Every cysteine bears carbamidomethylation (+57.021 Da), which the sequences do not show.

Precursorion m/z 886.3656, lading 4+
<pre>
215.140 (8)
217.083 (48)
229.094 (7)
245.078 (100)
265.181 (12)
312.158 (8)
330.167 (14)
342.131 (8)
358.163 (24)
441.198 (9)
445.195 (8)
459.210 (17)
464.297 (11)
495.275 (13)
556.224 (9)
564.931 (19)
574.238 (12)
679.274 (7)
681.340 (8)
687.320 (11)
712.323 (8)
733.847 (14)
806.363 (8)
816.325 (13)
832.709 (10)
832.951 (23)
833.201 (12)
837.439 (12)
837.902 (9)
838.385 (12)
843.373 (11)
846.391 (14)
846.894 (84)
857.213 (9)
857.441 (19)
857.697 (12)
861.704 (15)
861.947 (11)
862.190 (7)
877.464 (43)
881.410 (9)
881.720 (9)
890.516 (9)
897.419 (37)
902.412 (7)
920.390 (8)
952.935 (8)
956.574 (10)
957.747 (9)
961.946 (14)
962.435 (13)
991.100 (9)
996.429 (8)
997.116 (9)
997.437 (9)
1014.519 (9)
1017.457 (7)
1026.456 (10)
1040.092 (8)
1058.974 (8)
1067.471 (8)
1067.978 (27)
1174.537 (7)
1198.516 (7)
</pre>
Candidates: {"DELTDLDQS(ph)NVT(ph)EETPEGEEHHPVADTENK(+4)": "65%", "DELTDLDQS(ph)NVTEET(ph)PEGEEHHPVADTENK(+4)": "35%"}
Neutral mass: 3541.433 Da
Peak identities (best match): 245.078 = b2, 846.894 = y15 2+, 217.083 = a2, 877.464 = y8, 897.419 = y16 2+, 1067.978 = y19-H3PO4 2+, 358.163 = b3, 564.931 = y15 3+, 459.210 = b4, 330.167 = a3, 961.946 = y17 2+, 733.847 = y13 2+, 495.275 = y4, 838.385 = y15-NH3 2+, 574.238 = b5, 265.181 = y2, 687.320 = b6, 1026.456 = y18 2+, 441.198 = b4-H2O, 1014.519 = y9, 556.224 = b5-H2O, 681.340 = y6, 445.195 = int TDLD, 215.140 = int LT, 952.935 = y17-H2O 2+, 1017.457 = y18-H2O 2+, 1174.537 = y21-H3PO4 2+, 679.274 = int PEGEEH

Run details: Organism: Homo sapiens. Sample details: strain: Jurkat (CD22BBz CAR clone) co-incubated with NALM6; material: cells; time: 15 min co-incubation; extract: phosphopeptides (TiO2 and Fe-NTA enrichment); fraction: high pH fraction 6. Enzyme: trypsin. Fragmentation: HCD; instrument: Q Exactive HF-X.